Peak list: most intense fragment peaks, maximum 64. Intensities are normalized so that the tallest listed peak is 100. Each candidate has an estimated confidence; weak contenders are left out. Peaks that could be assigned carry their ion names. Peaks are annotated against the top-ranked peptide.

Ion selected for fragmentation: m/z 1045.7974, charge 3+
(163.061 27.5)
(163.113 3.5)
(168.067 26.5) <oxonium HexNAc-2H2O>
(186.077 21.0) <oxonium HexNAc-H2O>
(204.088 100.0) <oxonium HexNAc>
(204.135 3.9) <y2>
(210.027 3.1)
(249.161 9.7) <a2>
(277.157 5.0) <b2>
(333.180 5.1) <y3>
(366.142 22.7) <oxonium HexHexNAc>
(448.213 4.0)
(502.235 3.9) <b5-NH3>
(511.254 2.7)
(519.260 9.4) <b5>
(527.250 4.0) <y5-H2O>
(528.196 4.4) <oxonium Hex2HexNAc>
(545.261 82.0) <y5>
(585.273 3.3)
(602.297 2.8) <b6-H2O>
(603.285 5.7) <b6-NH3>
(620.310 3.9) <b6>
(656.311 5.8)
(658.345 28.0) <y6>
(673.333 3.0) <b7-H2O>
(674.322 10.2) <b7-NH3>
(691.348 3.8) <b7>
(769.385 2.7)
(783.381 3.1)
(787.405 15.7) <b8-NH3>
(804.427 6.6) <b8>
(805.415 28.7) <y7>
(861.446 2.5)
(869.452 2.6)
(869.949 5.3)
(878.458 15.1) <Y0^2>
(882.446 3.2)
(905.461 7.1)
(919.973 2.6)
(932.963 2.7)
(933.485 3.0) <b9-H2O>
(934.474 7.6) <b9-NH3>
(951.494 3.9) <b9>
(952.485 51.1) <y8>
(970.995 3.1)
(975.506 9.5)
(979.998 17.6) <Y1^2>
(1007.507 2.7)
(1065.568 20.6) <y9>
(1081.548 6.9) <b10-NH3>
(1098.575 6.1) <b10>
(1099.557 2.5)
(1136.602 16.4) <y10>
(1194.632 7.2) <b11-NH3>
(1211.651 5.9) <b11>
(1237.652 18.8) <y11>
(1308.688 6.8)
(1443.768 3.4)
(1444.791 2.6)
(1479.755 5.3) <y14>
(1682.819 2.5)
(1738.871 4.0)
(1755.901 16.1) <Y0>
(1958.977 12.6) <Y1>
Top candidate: YLGN[+1378.4757]ATAIFFLPDEGK as its M+1 isotope
Probability correct: 0.90
Next best: -
Molecular formula: C135H208N20O64
Monoisotopic mass: 3133.3636 Da
Matched intensity: 84%
Bond coverage: 10 of 15
Protein's organism: Homo sapiens
Order not fixed by the main ion series: Y1-L2, G3-A5, P12-D13, G15-K16

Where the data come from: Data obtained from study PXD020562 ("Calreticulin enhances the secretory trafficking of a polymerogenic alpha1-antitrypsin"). The material is from Homo sapiens. Digested with trypsin. For these spectra the fragmentation method was HCD.